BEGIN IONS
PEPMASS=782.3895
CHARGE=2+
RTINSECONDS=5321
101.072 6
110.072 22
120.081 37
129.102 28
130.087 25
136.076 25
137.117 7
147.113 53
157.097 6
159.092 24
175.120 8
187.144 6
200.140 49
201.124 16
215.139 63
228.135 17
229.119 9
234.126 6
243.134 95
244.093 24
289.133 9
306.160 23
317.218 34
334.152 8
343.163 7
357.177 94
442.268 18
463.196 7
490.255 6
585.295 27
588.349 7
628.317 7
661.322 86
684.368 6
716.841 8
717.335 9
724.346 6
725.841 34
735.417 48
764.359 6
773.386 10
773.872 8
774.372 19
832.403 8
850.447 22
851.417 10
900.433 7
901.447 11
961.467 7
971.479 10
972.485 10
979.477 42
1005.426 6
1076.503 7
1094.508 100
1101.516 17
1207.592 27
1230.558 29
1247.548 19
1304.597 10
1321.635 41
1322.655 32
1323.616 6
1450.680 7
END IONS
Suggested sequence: IENIDEDFRDGLK, high, 99%
Modified residues: none | Theoretical neutral mass: 1562.7577 Da | Residues the ladder does not order: R9-D10
Assignments: 1094.508: y(9), 243.134: b(2), 357.177: b(3), 661.322: y(11)++, 215.139: a(2), 147.113: y(1), 200.140: int. NI-CO, 735.417: y(6), 979.477: y(8), 1321.635: y(11), 120.081: immonium F, 725.841: y(12)++, 317.218: y(3), 129.102: y(1)-H2O, 1207.592: y(10), 585.295: b(5), 130.087: y(1)-NH3, 244.093: int. EN, 850.447: y(7), 1247.548: b(10), 228.135: int. NI, 201.124: int. ID-CO, 773.386: precursor-H2O++, 1304.597: b(11), 717.335: y(12)-NH3++, 229.119: int. ID, 716.841: y(12)-H2O++, 773.872: precursor-NH3++, 1076.503: y(9)-H2O, 343.163: int. NID, 1450.680: y(12), 588.349: y(5), 961.467: y(8)-H2O, 490.255: y(8)++

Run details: Sample: Homo sapiens. Fragmentation: HCD.